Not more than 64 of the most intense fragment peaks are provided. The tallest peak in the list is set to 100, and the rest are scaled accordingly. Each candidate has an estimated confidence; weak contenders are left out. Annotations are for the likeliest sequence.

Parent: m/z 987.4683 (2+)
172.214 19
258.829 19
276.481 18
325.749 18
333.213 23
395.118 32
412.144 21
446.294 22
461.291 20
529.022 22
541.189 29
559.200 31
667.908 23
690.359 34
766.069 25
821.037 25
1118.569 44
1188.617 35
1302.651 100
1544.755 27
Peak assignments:
y3	333.213
y4	446.294
y6	690.359
y11	1188.617
y12	1302.651
y14	1544.755
b5	559.200
b4-H2O	412.144
b5-H2O	541.189
Rank 1: ENGEEINAEGQLEDISVK - strong, 90%
Modified residues: none | Molecular formula: C81H132N22O35 | Calculated monoisotopic mass: 1972.9225 Da | Backbone bonds with an ion: 7 of 17 | Protein match: Uncharacterized protein aq_1917 (aq_1917, O67748) | Location: 245-262 | Protein's organism: Aquifex aeolicus | Measured neutral mass: 1972.922 Da

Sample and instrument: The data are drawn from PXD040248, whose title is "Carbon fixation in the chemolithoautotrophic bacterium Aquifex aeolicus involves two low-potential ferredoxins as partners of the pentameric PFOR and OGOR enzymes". Sample organism: Aquifex aeolicus. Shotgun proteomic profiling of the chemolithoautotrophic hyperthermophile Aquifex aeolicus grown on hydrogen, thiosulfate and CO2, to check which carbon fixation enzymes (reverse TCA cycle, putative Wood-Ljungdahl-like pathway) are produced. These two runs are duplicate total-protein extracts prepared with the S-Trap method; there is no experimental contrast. Recorded for this sample: strain: VF5; material: cells; medium: SME mineral medium with thiosulfate under H2/CO2; time: late exponential phase; extract: total protein extract (5% SDS), S-Trap digestion. Digestion: trypsin. Instrument: Q Exactive, HCD.